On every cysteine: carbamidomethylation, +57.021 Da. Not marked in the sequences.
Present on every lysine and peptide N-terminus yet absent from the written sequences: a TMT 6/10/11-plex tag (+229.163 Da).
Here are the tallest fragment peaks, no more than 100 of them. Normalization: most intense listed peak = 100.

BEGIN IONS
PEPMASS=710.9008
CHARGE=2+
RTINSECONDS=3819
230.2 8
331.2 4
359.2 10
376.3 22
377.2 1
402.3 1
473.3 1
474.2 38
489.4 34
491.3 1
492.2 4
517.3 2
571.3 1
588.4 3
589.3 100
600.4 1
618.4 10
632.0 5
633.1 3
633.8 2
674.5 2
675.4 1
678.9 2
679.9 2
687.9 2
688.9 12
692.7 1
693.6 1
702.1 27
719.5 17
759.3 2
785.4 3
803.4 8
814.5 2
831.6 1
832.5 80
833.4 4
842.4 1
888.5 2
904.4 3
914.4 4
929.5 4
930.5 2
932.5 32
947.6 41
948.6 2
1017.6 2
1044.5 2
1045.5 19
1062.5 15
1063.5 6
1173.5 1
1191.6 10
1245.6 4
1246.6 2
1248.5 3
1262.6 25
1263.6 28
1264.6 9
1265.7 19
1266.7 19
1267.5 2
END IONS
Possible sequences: {"EDDITELK": "almost certain"}
Molecular formula: C56[13C]8H107N11[15N]2O22; Theoretical neutral mass: 1419.7863 Da; Mass error: +0.5 ppm; Matched intensity: 72%; Bonds covered: 7 of 7; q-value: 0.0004; Protein: Rap1 GTPase-GDP dissociation stimulator 1 (RAP1GDS1, P52306); Observed mass: 1419.787 Da
Peaks accounted for: {"331.2": "a1", "359.2": "b1", "376.3": "y1", "377.2": "y1+i", "474.2": "b2", "489.4": "y2", "571.3": "b3-H2O", "589.3": "b3", "618.4": "y3", "674.5": "a4", "702.1": "precursor-H2O²⁺", "719.5": "y4", "785.4": "b5-H2O", "803.4": "b5", "832.5": "y5", "833.4": "y5+i", "904.4": "a6", "914.4": "b6-H2O", "929.5": "y6-H2O", "932.5": "b6", "947.6": "y6", "948.6": "y6+i", "1017.6": "a7", "1045.5": "b7", "1062.5": "y7", "1063.5": "y7+i"}

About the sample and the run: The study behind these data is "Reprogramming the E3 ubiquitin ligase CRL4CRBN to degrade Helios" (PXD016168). Sample source (organism): Homo sapiens. Recorded for this sample: run type: fraction series; strain: Jurkat; material: cells; health: T-cell acute lymphoblastic leukemia cell line; time: 4 hours; tmt channels: vehicle (DMSO) x3, ALV1 1 µM, ALV2 1 µM; fraction: 2. enzyme=trypsin. Instrument: Orbitrap Fusion Lumos, CID. Fragment tolerance: 0.5 m/z.